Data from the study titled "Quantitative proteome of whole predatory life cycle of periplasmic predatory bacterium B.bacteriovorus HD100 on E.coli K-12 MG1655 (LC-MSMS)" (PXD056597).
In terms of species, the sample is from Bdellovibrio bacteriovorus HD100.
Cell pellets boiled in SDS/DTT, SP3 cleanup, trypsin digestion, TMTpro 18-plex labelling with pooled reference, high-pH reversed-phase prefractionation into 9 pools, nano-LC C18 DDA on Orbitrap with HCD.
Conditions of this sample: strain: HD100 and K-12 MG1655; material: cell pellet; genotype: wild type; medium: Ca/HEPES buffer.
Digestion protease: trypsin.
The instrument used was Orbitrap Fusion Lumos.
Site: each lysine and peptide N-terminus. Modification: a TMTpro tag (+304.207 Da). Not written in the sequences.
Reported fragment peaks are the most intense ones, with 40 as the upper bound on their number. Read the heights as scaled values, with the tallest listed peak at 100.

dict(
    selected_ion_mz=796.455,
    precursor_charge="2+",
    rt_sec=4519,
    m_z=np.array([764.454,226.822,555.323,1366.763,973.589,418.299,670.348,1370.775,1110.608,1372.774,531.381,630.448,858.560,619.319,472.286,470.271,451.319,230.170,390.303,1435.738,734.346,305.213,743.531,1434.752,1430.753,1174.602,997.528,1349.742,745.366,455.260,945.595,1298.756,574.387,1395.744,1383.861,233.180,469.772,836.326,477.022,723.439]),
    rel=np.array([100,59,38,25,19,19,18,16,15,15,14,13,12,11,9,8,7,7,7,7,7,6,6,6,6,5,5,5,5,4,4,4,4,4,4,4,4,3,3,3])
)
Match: ILVIDDM[Oxidation]PSIR
Reliability: 99%
Elemental formula: C64[13C]7H123N15[15N]2O21S | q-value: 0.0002 | Neutral mass: 1590.895 Da
Explained peaks: 472.29 = y4 | 619.32 = y5 | 734.35 = y6 | 1174.60 = y10 | 418.30 = b1 | 531.38 = b2 | 630.45 = b3 | 743.53 = b4 | 858.56 = b5 | 973.59 = b6 | 455.26 = y4-17 | 555.32 = y5-64 | 670.35 = y6-64 | 997.53 = y9-64 | 1110.61 = y10-64 | 390.30 = a1 | 945.60 = a6 | 764.45 = precursor-64^2 | 305.21 = whole tag